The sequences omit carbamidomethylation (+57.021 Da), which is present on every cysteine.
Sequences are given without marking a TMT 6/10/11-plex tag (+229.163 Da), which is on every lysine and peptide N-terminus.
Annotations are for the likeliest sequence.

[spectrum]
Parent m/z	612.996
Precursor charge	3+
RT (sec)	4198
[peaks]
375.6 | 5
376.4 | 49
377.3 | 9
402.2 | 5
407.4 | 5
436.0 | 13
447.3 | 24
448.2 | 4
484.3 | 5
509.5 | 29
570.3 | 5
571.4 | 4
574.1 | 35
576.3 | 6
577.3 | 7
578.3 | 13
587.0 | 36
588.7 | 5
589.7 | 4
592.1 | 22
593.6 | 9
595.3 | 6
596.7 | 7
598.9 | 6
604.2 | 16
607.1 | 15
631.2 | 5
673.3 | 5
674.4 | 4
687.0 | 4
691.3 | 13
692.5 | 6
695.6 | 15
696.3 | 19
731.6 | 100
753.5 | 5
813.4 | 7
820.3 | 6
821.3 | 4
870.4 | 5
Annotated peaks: 376.4 [y1] | 377.3 [y1 iso1] | 402.2 [b2] | 436.0 [b8 2+] | 447.3 [y2] | 448.2 [y2 iso1] | 509.5 [b9 2+] | 570.3 [b4] | 574.1 [b10 2+] | 576.3 [y3] | 607.1 [p-H2O 3+] | 673.3 [y4-H2O] | 691.3 [y4] | 692.5 [y4 iso1] | 696.3 [b12 2+] | 731.6 [b13 2+] | 813.4 [b7] | 870.4 [b8]
Rank 1: ATPATAAGFEDEAK, 99%
PTMs: only the fixed ones | Molecular formula: C75[13C]8H131N17[15N]2O27 | Intensity explained: 65% | Backbone bonds with an ion: 9 of 13 | Protein: Sterol regulatory element-binding protein 2 (Srebf2, Q3U1N2) | Neutral mass: 1835.966 Da | Residues the ladder does not order: A1-T2, P3-A4, T5-A7

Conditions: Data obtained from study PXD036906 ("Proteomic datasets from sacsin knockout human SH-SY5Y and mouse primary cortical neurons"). Origin (species): Mus musculus. The enzyme used for digestion was trypsin. The fragments were produced by CID. Fragment masses are of low resolution, good to about 0.5 m/z.